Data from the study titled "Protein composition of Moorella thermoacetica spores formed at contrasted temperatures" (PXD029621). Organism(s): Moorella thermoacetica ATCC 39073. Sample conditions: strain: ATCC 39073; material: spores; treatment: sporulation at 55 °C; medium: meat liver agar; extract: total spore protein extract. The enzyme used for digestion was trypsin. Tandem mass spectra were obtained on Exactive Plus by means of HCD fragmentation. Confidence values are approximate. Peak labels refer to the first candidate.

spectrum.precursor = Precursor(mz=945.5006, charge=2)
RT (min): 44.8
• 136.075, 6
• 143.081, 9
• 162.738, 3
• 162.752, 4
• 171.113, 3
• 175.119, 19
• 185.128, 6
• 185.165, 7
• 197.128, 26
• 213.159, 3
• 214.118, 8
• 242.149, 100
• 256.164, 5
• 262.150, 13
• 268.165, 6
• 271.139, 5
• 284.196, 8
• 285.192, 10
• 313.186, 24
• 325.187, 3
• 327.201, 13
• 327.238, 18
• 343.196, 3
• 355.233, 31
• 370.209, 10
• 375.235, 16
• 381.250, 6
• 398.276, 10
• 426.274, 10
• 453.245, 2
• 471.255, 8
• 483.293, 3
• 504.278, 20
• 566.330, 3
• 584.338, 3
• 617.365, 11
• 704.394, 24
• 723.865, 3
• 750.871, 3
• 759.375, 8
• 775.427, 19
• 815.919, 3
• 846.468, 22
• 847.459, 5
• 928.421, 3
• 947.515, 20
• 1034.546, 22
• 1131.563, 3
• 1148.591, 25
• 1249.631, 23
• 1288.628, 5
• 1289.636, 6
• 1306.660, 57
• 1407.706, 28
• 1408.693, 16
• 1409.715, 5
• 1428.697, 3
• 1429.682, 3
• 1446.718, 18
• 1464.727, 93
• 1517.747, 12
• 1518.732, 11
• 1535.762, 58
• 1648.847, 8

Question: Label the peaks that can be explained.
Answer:
- y1, 175.119
- y2, 262.150
- y3, 375.235
- y4, 504.278
- y5, 617.365
- y6, 704.394
- y7, 775.427
- y8, 846.468
- y9, 947.515
- y10, 1034.546
- y11, 1148.591
- y12, 1249.631
- y13, 1306.660
- y14, 1407.706
- y15, 1464.727
- y16, 1535.762
- y17, 1648.847
- b2, 143.081
- b3, 242.149
- b4, 355.233
- b5, 426.274
- b6, 483.293
- b7, 584.338
- y11-NH3, 1131.563
- y13-NH3, 1289.636
- y15-H2O, 1446.718
- y15-H2O 2+, 723.865
- y16-H2O, 1517.747
- y16-NH3, 1518.732
- y16-H2O 2+, 759.375
- y17-H2O 2+, 815.919
- b7-H2O, 566.330
- a4, 327.238
- a5, 398.276
- int. AV, 171.113
- int. IA, 185.128
- int. VI-CO, 185.165
- int. VI, 213.159
- int. AVI, 284.196
- int. IAGT, 343.196

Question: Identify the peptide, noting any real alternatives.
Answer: AAVIAGTGTNSTAASIELSR, probability 0.99

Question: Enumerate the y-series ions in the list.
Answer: y1, y2, y3, y4, y5, y6, y7, y8, y9, y10, y11, y12, y13, y14, y15, y16 and y17.

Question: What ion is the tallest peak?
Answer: The ion at m/z 242.149 is b3, corresponding to the first 3 residues (AAV), charge 1+.

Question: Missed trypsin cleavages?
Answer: Missed sites: 0.